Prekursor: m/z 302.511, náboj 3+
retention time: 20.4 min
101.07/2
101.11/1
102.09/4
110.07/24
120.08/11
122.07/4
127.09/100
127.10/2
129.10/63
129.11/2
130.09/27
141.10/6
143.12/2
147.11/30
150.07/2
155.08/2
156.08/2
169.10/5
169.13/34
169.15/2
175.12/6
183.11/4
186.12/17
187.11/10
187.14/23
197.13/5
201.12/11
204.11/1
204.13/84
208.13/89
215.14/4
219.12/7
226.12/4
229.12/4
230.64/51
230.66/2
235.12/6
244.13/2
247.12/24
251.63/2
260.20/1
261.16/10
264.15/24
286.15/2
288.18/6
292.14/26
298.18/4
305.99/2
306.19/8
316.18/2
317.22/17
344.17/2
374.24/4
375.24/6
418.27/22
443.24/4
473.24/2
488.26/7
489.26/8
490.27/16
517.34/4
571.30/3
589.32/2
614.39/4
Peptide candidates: {"(cam)-PHPVTIGK": "80%", "PH(cam)PVTIGK": "10%"}
Precursor neutral mass: 904.511 Da
Assigned peaks (top candidate): 127.09 -> a1 | 204.13 -> y2 | 129.10 -> y1-H2O | 169.13 -> int. PV-CO | 147.11 -> y1 | 130.09 -> y1-NH3 | 292.14 -> b2 | 264.15 -> a2 | 110.07 -> Imm-H | 187.14 -> int. TI-CO | 418.27 -> y4 | 317.22 -> y3 | 186.12 -> y2-H2O | 201.12 -> y4-NH3++ | 187.11 -> y2-NH3 | 488.26 -> b4 | 235.12 -> int. HP | 197.13 -> int. PV | 215.14 -> int. TI | 298.18 -> int. PVT | 614.39 -> y6 | 517.34 -> y5 | 571.30 -> b5-H2O | 286.15 -> b5-H2O++ | 155.08 -> b1 | 101.11 -> Imm-K

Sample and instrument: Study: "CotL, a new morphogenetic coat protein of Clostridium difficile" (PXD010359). Sample species: Clostridioides difficile 630. Digestion protease: trypsin. Precursors were fragmented using HCD; instrument: Q Exactive HF.